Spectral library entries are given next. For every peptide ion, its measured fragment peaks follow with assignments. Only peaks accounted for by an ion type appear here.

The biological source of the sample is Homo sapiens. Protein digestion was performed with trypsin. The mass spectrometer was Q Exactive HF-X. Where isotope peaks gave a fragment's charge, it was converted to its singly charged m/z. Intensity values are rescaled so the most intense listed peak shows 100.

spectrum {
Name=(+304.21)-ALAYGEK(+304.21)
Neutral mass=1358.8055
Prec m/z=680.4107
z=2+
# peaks
Peak: 136.076 / 3 "imm. Y"
Peak: 305.214 / 39 "cleaved tag"
Peak: 348.256 / 34 "a1+"
Peak: 376.252 / 100 "b1+"
Peak: 405.212 / 3 "internal LAYG"
Peak: 451.320 / 51 "y1+"
Peak: 461.341 / 14 "a2+"
Peak: 489.336 / 79 "b2+"
Peak: 532.378 / 9 "a3+"
Peak: 560.374 / 90 "b3+"
Peak: 580.363 / 15 "y2+"
Peak: 637.385 / 61 "y3+"
Peak: 695.442 / 15 "a4+"
Peak: 723.437 / 37 "b4+"
Peak: 780.458 / 16 "b5+"
Peak: 800.449 / 50 "y4+"
Peak: 871.486 / 37 "y5+"
Peak: 881.508 / 6 "a6+"
Peak: 909.500 / 21 "b6+"
Peak: 966.561 / 2 "y6-H2O+"
Peak: 984.569 / 22 "y6+"
Peak: 1359.809 / 48 "parent+"
}
Reliability: high